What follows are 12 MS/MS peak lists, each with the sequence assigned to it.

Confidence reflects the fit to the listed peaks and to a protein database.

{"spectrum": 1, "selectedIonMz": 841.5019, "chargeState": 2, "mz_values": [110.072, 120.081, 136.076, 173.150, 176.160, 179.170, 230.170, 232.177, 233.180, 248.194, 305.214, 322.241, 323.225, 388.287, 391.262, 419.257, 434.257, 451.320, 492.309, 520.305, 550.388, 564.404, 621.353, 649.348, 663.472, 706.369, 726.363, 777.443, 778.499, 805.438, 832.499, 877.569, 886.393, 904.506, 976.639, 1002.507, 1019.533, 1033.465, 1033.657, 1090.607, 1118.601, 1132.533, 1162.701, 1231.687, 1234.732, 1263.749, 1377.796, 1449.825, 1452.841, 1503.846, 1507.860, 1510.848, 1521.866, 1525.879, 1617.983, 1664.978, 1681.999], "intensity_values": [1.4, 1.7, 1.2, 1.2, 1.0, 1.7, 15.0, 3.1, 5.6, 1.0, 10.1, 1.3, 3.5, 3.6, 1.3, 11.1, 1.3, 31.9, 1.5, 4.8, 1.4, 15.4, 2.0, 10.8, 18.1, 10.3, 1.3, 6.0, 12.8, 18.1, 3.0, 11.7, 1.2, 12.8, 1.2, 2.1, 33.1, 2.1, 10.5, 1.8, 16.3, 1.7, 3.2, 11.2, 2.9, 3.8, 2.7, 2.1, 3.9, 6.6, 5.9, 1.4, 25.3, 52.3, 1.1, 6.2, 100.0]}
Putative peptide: [TMTpro]-NTEGVVDVLK[TMTpro] - 0.99
Calculated mass: 1680.9907 Da
Precursor mass error: -0.9 ppm
Taxon: Python bivittatus
Residues the ladder does not order: none
Fragment annotation: 451.32: y1, 564.40: y2, 663.47: y3, 778.50: y4, 877.57: y5, 976.64: y6, 1033.66: y7, 1162.70: y8, 1263.75: y9, 419.26: b1, 520.31: b2, 649.35: b3, 706.37: b4, 805.44: b5, 904.51: b6, 1019.53: b7, 1118.60: b8, 1231.69: b9, 1002.51: b7-NH3, 391.26: a1, 492.31: a2, 621.35: a3, 777.44: a5, 1090.61: a8, 832.50: precursor-H2O 2+, 1682.00: precursor, 305.21: whole tag

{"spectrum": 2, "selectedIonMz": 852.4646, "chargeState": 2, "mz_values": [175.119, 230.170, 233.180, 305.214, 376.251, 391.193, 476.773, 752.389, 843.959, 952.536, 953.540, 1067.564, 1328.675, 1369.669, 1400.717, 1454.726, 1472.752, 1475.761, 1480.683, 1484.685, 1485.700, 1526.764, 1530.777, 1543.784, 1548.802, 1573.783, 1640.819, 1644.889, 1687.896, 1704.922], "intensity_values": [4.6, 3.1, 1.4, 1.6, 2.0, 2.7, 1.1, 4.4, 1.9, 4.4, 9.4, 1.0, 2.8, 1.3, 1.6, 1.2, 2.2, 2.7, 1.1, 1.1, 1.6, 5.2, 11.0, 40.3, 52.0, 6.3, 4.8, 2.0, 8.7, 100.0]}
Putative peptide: [TMTpro]-ANFDK[TMTpro]ESER - 0.90
Calculated mass: 1702.9135 Da
Precursor mass error: +0.6 ppm
Taxon: Python bivittatus
Residues the ladder does not order: N2-F3, K5-E6, S7-E8
Fragment annotation: 175.12: y1, 391.19: y3, 952.54: y5, 476.77: y5 2+, 1067.56: y6, 1328.68: y8, 376.25: b1, 752.39: b4, 305.21: whole tag

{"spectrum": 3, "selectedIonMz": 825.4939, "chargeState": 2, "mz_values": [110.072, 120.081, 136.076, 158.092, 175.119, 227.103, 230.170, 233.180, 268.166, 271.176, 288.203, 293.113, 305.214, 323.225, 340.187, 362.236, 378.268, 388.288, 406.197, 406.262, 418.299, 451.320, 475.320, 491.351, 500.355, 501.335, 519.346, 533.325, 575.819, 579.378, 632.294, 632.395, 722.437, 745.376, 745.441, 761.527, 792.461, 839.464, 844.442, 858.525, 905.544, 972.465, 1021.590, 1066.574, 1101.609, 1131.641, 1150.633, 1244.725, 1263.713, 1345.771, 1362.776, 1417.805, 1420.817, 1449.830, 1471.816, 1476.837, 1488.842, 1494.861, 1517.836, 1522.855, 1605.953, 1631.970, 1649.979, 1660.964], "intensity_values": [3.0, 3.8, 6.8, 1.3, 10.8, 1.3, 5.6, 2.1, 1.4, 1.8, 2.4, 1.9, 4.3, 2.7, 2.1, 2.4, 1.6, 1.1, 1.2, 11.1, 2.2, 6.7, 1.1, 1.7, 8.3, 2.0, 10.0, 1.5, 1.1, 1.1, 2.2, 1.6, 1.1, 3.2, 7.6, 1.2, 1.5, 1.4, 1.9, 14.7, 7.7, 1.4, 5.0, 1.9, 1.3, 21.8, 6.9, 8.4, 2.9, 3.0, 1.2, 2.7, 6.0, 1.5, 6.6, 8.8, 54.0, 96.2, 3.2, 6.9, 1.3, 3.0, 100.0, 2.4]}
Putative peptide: [TMTpro]-TLPELYELVLR - 0.99
Calculated mass: 1648.9724 Da
Precursor mass error: +0.5 ppm
Taxon: Python bivittatus
Residues the ladder does not order: P3-E4
Fragment annotation: 175.12: y1, 288.20: y2, 500.36: y4, 792.46: y6, 905.54: y7, 1131.64: y9, 1244.73: y10, 406.26: b1, 519.35: b2, 745.44: b4, 858.53: b5, 1021.59: b6, 1150.63: b7, 1263.71: b8, 1362.78: b9, 158.09: y1-NH3, 271.18: y2-NH3, 501.34: b2-H2O, 378.27: a1, 491.35: a2, 1649.98: precursor, 340.19: int LPE, 406.20: int ELY, 632.29: int PELYE, 745.38: int PELYEL, 136.08: imm. Y, 305.21: whole tag

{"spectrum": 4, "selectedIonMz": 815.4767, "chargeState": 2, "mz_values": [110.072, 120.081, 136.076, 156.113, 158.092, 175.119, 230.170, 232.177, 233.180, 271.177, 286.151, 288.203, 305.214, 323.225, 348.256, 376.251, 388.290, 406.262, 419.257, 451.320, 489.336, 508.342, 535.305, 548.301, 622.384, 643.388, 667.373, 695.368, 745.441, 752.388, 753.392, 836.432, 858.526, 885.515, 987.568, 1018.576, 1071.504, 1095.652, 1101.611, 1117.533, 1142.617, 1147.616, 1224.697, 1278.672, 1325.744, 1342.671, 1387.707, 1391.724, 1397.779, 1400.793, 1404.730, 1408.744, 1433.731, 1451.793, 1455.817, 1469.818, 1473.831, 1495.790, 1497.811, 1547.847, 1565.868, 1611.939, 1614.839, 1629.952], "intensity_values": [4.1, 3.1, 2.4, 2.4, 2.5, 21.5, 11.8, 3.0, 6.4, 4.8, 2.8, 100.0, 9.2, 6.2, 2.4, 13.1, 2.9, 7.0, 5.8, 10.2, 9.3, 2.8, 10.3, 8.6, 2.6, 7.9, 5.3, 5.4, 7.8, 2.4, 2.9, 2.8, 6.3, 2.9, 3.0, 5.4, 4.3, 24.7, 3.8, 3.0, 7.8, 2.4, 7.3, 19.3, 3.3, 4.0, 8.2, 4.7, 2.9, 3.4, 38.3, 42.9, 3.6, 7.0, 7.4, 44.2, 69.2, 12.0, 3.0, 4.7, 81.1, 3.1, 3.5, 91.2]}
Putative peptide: [TMTpro]-TEPIIENLIQR - 0.90
Calculated mass: 1628.9422 Da
Precursor mass error: -2.1 ppm
Taxon: Python bivittatus
Residues the ladder does not order: P3-I4, L8-Q10
Fragment annotation: 175.12: y1, 643.39: y5, 885.52: y7, 1095.65: y9, 1224.70: y10, 406.26: b1, 535.31: b2, 745.44: b4, 858.53: b5, 987.57: b6, 1101.61: b7, 158.09: y1-NH3, 286.15: y2-NH3, 1629.95: precursor, 305.21: whole tag

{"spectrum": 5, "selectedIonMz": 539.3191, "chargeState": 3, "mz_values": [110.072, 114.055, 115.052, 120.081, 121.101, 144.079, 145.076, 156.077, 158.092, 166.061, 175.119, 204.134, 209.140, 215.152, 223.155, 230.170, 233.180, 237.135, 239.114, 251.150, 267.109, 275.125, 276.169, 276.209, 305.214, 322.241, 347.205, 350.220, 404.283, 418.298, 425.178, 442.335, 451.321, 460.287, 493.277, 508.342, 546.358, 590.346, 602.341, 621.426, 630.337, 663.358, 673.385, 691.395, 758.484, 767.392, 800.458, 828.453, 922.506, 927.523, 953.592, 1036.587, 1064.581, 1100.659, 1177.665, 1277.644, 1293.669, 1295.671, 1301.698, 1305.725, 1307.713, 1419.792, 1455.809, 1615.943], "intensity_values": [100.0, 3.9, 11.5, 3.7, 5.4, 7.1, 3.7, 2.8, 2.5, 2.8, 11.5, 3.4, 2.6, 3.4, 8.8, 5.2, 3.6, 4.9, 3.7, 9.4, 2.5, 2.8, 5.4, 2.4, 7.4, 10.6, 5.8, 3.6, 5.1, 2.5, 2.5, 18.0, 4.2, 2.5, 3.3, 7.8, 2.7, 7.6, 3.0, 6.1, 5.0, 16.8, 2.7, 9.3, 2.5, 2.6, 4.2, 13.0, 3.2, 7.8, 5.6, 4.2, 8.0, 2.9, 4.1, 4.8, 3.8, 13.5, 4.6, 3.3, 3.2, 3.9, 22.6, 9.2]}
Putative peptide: [TMTpro]-K[TMTpro]TDFINNR - 0.90
Calculated mass: 1614.9339 Da
Precursor mass error: +1.0 ppm
Taxon: Python bivittatus
Residues the ladder does not order: K1-D3, I5-N7
Fragment annotation: 175.12: y1, 663.36: y5, 953.59: b3, 1100.66: b4, 158.09: y1-NH3, 1615.94: precursor, 120.08: imm. F, 305.21: whole tag

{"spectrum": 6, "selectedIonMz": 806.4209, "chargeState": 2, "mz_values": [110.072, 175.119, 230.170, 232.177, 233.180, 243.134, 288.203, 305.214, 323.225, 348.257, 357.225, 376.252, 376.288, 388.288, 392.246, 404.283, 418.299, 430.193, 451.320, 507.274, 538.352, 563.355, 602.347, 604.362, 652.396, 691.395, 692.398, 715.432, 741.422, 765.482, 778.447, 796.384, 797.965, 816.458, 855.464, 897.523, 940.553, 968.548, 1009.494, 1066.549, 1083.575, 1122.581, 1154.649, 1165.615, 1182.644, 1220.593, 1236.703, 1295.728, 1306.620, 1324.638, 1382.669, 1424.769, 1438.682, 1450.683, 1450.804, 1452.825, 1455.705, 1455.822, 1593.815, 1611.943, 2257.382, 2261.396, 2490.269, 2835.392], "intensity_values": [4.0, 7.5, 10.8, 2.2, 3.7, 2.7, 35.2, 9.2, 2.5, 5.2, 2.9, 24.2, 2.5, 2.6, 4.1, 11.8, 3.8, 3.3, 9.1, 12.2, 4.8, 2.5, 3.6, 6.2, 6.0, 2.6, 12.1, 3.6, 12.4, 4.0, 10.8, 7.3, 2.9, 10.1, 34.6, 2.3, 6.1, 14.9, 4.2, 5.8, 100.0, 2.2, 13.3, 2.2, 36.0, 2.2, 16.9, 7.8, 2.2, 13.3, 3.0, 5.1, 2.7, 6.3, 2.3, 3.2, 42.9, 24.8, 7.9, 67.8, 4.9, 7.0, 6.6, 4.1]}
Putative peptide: [TMTpro]-STGMDVNISDLR - 0.90
Calculated mass: 1610.8259 Da
Precursor mass error: +0.9 ppm
Taxon: Python bivittatus
Residues the ladder does not order: T2-D5, V6-N7, S9-D10
Fragment annotation: 175.12: y1, 288.20: y2, 816.46: y7, 1220.59: y11, 392.25: b1, 796.38: b5, 1009.49: b7, 1122.58: b8, 1324.64: b10, 1306.62: b10-H2O, 305.21: whole tag

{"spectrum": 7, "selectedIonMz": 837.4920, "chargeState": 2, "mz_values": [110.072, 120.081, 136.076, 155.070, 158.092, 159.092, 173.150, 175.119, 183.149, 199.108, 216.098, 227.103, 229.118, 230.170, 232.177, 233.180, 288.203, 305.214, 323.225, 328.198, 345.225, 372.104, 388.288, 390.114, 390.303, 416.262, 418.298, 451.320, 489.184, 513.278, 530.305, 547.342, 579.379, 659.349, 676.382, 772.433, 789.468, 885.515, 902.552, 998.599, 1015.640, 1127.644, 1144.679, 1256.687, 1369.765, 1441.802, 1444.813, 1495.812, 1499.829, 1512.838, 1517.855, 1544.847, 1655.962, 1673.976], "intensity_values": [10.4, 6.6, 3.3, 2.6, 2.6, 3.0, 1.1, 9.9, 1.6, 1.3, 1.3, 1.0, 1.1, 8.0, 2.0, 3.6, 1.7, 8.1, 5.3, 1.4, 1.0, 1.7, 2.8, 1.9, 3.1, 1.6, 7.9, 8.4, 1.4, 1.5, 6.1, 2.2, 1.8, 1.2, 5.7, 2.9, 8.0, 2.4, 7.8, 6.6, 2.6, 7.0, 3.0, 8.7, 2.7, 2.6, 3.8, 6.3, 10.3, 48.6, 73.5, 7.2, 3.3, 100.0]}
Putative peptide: [TMTpro]-LEELILENAGLR - 0.99
Calculated mass: 1672.9684 Da
Precursor mass error: +0.6 ppm
Taxon: Python bivittatus
Residues the ladder does not order: none
Fragment annotation: 175.12: y1, 288.20: y2, 345.23: y3, 416.26: y4, 530.31: y5, 659.35: y6, 772.43: y7, 885.52: y8, 998.60: y9, 1127.64: y10, 1256.69: y11, 418.30: b1, 547.34: b2, 676.38: b3, 789.47: b4, 902.55: b5, 1015.64: b6, 1144.68: b7, 158.09: y1-NH3, 328.20: y3-NH3, 513.28: y5-NH3, 1369.77: b10-NH3, 390.30: a1, 1673.98: precursor, 305.21: whole tag

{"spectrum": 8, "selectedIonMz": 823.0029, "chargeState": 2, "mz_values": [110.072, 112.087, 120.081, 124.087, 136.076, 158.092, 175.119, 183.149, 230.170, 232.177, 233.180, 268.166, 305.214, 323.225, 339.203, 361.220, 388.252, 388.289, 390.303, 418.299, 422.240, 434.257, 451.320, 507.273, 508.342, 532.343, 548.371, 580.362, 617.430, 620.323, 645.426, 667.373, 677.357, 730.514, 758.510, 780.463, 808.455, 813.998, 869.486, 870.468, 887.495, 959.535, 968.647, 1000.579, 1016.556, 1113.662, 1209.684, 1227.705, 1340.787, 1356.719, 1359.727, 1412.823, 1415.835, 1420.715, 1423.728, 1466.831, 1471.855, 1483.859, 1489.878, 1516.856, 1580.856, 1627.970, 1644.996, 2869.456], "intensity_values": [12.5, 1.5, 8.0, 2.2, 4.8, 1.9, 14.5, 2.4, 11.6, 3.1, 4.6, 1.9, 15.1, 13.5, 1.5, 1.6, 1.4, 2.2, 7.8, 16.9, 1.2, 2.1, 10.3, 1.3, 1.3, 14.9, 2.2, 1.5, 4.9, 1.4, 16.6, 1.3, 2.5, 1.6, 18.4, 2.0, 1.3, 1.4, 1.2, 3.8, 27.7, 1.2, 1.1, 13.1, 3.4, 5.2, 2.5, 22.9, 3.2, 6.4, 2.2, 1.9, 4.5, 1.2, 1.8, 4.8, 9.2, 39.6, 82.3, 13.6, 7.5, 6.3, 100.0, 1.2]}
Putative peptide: [TMTpro]-INILPLGATSSVR - 0.99
Calculated mass: 1643.9895 Da
Precursor mass error: +1.1 ppm
Taxon: Python bivittatus
Residues the ladder does not order: P5-L6, G7-S10, S11-V12
Fragment annotation: 175.12: y1, 361.22: y3, 677.36: y7, 887.50: y9, 1000.58: y10, 1113.66: y11, 1227.71: y12, 418.30: b1, 532.34: b2, 645.43: b3, 758.51: b4, 968.65: b6, 158.09: y1-NH3, 869.49: y9-H2O, 870.47: y9-NH3, 1209.68: y12-H2O, 390.30: a1, 617.43: a3, 730.51: a4, 814.00: precursor-H2O 2+, 1645.00: precursor, 268.17: int PLG, 339.20: int PLGA, 112.09: imm. R-NH3, 305.21: whole tag

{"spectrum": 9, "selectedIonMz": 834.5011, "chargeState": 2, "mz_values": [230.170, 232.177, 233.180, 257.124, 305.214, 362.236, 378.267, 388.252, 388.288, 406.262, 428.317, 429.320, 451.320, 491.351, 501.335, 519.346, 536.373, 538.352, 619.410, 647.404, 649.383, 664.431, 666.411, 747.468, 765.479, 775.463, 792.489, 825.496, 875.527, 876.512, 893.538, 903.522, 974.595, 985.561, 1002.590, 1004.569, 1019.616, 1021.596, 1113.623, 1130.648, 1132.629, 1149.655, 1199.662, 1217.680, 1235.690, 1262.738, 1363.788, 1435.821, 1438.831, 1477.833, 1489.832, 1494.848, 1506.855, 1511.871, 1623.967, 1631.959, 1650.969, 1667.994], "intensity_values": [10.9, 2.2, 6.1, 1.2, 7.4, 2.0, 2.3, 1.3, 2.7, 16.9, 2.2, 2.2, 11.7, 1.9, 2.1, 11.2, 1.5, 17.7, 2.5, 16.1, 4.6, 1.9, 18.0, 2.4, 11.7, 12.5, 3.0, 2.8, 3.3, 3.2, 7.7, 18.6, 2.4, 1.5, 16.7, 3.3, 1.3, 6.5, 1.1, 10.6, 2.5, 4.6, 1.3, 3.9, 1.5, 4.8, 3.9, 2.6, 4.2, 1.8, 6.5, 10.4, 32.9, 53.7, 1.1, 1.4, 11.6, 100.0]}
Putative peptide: [TMTpro]-TLQQQVQSK[TMTpro] - 0.99
Calculated mass: 1666.9863 Da
Precursor mass error: +0.8 ppm
Taxon: Python bivittatus
Residues the ladder does not order: none
Fragment annotation: 451.32: y1, 538.35: y2, 666.41: y3, 765.48: y4, 893.54: y5, 1021.60: y6, 1149.66: y7, 1262.74: y8, 406.26: b1, 519.35: b2, 647.40: b3, 775.46: b4, 903.52: b5, 1002.59: b6, 1130.65: b7, 1217.68: b8, 649.38: y3-NH3, 747.47: y4-H2O, 875.53: y5-H2O, 876.51: y5-NH3, 1004.57: y6-NH3, 1132.63: y7-NH3, 501.34: b2-H2O, 985.56: b6-NH3, 1113.62: b7-NH3, 1199.66: b8-H2O, 378.27: a1, 491.35: a2, 619.41: a3, 974.60: a6, 825.50: precursor-H2O 2+, 1667.99: precursor, 257.12: int QQ, 305.21: whole tag

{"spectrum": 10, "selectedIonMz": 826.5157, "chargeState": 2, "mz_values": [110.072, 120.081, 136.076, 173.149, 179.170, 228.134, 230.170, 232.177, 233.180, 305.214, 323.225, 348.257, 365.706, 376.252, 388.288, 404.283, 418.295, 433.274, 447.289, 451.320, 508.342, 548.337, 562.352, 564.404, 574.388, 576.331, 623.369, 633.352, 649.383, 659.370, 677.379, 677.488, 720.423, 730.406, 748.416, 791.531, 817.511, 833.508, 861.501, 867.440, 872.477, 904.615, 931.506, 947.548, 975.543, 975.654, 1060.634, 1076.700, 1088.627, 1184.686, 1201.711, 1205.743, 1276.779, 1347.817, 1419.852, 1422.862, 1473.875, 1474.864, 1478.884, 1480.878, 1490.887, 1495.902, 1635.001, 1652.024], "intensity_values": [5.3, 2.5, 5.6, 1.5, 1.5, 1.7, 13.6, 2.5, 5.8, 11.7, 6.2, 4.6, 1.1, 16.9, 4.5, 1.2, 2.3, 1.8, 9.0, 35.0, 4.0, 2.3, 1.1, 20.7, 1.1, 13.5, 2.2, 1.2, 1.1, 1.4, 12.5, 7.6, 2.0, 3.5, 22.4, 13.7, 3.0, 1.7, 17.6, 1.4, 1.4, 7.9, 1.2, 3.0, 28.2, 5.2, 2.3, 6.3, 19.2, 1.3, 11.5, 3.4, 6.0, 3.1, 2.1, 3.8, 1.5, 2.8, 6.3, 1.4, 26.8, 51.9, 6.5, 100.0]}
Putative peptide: [TMTpro]-AAETALNILK[TMTpro] - 0.99
Calculated mass: 1651.0166 Da
Precursor mass error: +0.2 ppm
Taxon: Python bivittatus
Residues the ladder does not order: none
Fragment annotation: 451.32: y1, 564.40: y2, 677.49: y3, 791.53: y4, 904.62: y5, 975.65: y6, 1076.70: y7, 1205.74: y8, 1276.78: y9, 376.25: b1, 447.29: b2, 576.33: b3, 677.38: b4, 748.42: b5, 861.50: b6, 975.54: b7, 1088.63: b8, 1201.71: b9, 659.37: b4-H2O, 730.41: b5-H2O, 1184.69: b9-NH3, 348.26: a1, 548.34: a3, 649.38: a4, 720.42: a5, 833.51: a6, 947.55: a7, 1060.63: a8, 817.51: precursor-H2O 2+, 1652.02: precursor, 228.13: int LN, 305.21: whole tag

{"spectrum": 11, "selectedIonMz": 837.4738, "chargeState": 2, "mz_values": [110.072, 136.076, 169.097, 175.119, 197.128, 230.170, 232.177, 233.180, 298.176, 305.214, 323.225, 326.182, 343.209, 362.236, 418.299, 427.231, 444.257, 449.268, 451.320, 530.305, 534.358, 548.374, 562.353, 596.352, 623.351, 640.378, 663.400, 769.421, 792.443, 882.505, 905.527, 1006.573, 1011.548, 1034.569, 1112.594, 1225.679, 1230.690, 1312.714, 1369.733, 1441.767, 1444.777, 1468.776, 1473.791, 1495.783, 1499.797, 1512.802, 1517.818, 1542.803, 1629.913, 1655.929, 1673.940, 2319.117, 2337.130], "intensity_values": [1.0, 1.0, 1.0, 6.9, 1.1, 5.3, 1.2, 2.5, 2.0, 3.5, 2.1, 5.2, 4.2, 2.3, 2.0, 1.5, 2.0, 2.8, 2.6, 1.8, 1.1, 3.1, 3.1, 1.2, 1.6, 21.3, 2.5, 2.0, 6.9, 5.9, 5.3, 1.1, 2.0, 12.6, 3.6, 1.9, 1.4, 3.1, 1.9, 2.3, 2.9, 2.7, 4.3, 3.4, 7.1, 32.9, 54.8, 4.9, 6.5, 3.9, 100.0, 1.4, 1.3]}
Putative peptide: [TMTpro]-GSLTELEPVTPAR - 0.99
Calculated mass: 1672.9320 Da
Precursor mass error: +0.6 ppm
Taxon: Python bivittatus
Residues the ladder does not order: P8-V9, P11-A12
Fragment annotation: 175.12: y1, 343.21: y3, 444.26: y4, 640.38: y6, 769.42: y7, 882.51: y8, 1011.55: y9, 1112.59: y10, 1225.68: y11, 1312.71: y12, 362.24: b1, 449.27: b2, 562.35: b3, 663.40: b4, 792.44: b5, 905.53: b6, 1034.57: b7, 1230.69: b9, 326.18: y3-NH3, 427.23: y4-NH3, 623.35: y6-NH3, 534.36: a3, 1006.57: a7, 1673.94: precursor, 298.18: int PVT, 305.21: whole tag

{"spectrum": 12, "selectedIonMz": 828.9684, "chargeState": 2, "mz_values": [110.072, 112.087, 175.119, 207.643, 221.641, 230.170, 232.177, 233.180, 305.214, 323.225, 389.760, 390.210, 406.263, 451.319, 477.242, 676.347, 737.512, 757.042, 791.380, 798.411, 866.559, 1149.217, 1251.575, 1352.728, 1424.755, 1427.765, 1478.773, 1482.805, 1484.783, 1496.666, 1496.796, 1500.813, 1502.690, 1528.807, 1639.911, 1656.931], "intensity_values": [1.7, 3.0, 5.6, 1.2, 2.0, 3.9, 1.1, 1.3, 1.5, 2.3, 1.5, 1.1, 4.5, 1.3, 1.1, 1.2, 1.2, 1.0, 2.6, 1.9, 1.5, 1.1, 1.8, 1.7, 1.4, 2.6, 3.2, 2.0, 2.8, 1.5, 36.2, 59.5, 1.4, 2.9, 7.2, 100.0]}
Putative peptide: [TMTpro]-K[TMTpro]EWQSSQR - 0.90
Calculated mass: 1655.9240 Da
Precursor mass error: -1.1 ppm
Taxon: Python bivittatus
Residues the ladder does not order: W3-Q4, S6-Q7
Fragment annotation: 175.12: y1, 390.21: y3, 477.24: y4, 791.38: y6, 737.51: b1, 866.56: b2, 1656.93: precursor, 112.09: imm. R-NH3, 305.21: whole tag

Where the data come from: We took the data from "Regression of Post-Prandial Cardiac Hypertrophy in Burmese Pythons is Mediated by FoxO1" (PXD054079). This one is from Python bivittatus. Proteins were digested with trypsin. The mass spectrometer used for acquisition was Q Exactive HF-X. Peaks come from MaxQuant's processed lists, in which most multiply charged fragments are given as 1+.